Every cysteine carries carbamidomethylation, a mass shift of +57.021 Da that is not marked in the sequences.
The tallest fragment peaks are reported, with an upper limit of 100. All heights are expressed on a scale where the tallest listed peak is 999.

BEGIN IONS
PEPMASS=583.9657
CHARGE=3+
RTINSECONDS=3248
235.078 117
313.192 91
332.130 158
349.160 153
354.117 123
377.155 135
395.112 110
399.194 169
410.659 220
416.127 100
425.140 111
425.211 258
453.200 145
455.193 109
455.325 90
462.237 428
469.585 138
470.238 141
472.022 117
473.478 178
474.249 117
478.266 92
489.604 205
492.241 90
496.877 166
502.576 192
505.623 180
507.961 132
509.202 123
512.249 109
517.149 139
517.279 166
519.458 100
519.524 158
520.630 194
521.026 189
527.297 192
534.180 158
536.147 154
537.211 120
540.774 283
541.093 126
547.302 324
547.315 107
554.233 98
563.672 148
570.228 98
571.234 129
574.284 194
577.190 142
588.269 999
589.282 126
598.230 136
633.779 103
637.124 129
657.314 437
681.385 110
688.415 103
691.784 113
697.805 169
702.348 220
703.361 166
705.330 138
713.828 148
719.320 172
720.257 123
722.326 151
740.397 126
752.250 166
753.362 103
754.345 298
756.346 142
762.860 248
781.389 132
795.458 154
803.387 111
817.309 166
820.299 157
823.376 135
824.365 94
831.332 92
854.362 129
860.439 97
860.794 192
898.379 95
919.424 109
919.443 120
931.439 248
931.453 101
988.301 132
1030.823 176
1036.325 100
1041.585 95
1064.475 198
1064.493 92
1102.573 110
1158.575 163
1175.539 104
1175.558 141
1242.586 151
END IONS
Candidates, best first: {"LLPNHLMETLYSYR": "90%"}
Modifications: none; Error: -9.5 ppm; Intensity explained: 12%; Observed mass: 1748.875 Da
Ions assigned: {"y(3)": 425.21, "y(4)": 588.27, "b(6)": 688.42, "y(11)-NH3²⁺": 705.33, "y(11)²⁺": 713.83, "y(12)-H2O²⁺": 753.36, "y(7)": 931.45, "y(9)": 1175.56}

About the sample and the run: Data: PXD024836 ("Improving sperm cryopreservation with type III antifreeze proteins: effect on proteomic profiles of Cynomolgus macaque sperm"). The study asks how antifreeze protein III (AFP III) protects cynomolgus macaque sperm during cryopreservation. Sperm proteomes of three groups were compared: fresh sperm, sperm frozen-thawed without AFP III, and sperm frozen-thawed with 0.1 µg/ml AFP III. The sample: organism: Macaca fascicularis; material: sperm. Proteolytic enzyme: trypsin. Tandem mass spectra were obtained on timsTOF Pro.